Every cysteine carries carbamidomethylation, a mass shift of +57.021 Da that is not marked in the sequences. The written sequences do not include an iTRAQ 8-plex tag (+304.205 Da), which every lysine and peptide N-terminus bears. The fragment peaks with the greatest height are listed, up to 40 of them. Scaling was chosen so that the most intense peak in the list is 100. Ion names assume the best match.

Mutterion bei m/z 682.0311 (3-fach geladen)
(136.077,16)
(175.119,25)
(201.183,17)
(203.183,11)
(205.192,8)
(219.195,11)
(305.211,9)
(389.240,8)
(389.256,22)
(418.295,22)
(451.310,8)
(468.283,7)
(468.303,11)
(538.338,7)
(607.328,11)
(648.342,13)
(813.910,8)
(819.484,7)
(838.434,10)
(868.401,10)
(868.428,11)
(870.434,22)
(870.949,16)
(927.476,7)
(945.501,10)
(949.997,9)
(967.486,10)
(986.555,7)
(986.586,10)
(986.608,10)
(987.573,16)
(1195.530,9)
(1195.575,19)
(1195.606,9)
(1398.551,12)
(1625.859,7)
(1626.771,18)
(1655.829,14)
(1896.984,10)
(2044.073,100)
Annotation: 175.12 [y1 +R] | 389.26 [y3 +LT] | 648.34 [y6 +GSD] | 868.43 [y8 +GY] | 967.49 [y9 +V] | 1195.58 [y11 +PM] | 1626.77 [y15] | 813.91 [y15(2+)] | 418.30 [b1 +I] | 1655.83 [b13] | 2044.07 [precursor] | 136.08 [immonium Y] | 305.21 [tag ion]
Proposed sequence: ISTSRPMVGYGSDLTR (90%)
Modified residues: only the fixed ones; Molecular formula: C80[13C]7H146N25[15N]O28S; Theoretical neutral mass: 2043.0726 Da; Error: -0.5 ppm; Share of listed intensity explained: 51%; Protein match: Keratin, type I cytoskeletal 20 (KRT20, A0ABI8A8U2); Residues: 53-68; Taxon: Felis catus; Observed mass: 2043.071 Da

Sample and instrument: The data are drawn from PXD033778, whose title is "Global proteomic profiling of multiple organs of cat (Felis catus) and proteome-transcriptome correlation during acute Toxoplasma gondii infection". The sample comes from Felis catus. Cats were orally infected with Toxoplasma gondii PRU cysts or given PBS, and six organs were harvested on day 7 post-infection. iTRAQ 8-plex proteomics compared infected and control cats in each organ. Sample conditions: time: 7 days post-infection. Protein cleavage by trypsin. Instrument | TripleTOF 5600.